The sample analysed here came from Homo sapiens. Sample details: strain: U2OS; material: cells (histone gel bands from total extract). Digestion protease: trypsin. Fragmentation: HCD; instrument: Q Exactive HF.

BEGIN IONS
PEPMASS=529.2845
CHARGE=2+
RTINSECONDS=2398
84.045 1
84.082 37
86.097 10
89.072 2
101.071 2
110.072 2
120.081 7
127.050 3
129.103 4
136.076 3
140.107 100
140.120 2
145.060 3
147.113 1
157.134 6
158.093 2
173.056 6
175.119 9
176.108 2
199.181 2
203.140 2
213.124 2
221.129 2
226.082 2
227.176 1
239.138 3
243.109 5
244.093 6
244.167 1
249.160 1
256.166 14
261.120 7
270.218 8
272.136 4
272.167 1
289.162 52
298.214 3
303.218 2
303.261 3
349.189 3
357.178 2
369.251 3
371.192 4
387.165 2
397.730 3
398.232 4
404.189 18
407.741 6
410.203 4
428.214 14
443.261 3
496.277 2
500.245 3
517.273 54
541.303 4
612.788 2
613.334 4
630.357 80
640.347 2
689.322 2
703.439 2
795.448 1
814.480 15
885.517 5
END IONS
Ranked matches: {"GDAK[Propionyl]ILDNR": "very likely, 90%"}
Modified residues: propionylation on K4 | Matched intensity: 60% | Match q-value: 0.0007 | Protein's organism: Homo sapiens | Precursor neutral mass: 1056.554 Da | Residues whose order the peaks leave open: G1-D2
Peak identities:
m/z 175.12: y1
m/z 289.16: y2
m/z 404.19: y3
m/z 517.27: y4
m/z 630.36: y5
m/z 814.48: y6
m/z 407.74: y6++
m/z 885.52: y7
m/z 443.26: y7++
m/z 173.06: b2
m/z 244.09: b3
m/z 428.21: b4
m/z 541.30: b5
m/z 158.09: y1-NH3
m/z 272.14: y2-NH3
m/z 387.17: y3-NH3
m/z 500.25: y4-NH3
m/z 613.33: y5-NH3
m/z 226.08: b3-H2O
m/z 410.20: b4-H2O
m/z 145.06: a2
m/z 199.18: internal IL-CO
m/z 227.18: internal IL
m/z 256.17: internal AK[Propionyl]
m/z 270.22: internal K[Propionyl]I-CO
m/z 298.21: internal K[Propionyl]I
m/z 369.25: internal AK[Propionyl]I
m/z 371.19: internal DAK[Propionyl]
m/z 86.10: immonium L/I